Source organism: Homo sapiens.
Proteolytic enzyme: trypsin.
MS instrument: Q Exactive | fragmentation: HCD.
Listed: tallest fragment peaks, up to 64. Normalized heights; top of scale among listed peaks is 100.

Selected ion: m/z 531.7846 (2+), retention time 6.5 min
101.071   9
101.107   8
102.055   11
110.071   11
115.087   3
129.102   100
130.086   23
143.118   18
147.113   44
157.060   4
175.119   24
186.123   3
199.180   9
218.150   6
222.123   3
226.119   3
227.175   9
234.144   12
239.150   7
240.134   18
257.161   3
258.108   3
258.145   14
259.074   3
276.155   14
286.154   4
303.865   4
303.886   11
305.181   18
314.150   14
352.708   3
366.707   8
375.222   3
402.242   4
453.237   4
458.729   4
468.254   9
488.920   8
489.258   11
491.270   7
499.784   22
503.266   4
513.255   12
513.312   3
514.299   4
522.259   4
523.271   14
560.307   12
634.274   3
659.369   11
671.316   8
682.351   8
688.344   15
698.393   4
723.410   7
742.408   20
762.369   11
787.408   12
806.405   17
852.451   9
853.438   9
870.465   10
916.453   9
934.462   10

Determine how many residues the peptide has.
Number of residues: 9.

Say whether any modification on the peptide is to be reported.
Yes. To be listed: oxidation on M3.

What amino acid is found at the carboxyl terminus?
K, lysine.

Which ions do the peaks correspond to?
101.071: immonium Q | 101.107: a1 | 102.055: immonium E | 129.102: y1-H2O | 130.086: y1-NH3 | 147.113: y1 | 239.150: b2-H2O | 240.134: b2-NH3 | 257.161: b2 | 258.145: y2-H2O | 276.155: y2 | 375.222: y3 | 458.729: b8^2 | 489.258: y4 | 499.784: p-CH4SO^2 | 503.266: b4 | 523.271: p-NH3^2 | 560.307: y5 | 659.369: y6 | 671.316: b6-NH3 | 688.344: b6 | 723.410: b7-CH4SO | 742.408: y7-CH4SO | 787.408: b7 | 806.405: y7 | 852.451: b8-CH4SO | 870.465: y8-CH4SO | 916.453: b8 | 934.462: y8

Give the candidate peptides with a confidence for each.
KQM[+15.9949]VANVEK (99%)

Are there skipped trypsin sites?
It contains 1, located after K1.

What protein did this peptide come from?
Vesicle transport through interaction with t-SNAREs homolog 1A (VTI1A, Q96AJ9), residues 35 to 43.

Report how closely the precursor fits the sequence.
The mass error is +0.7 ppm, as the calculated m/z is 531.7842.

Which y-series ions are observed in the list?
y1, y2, y3, y4, y5, y6, y7 and y8.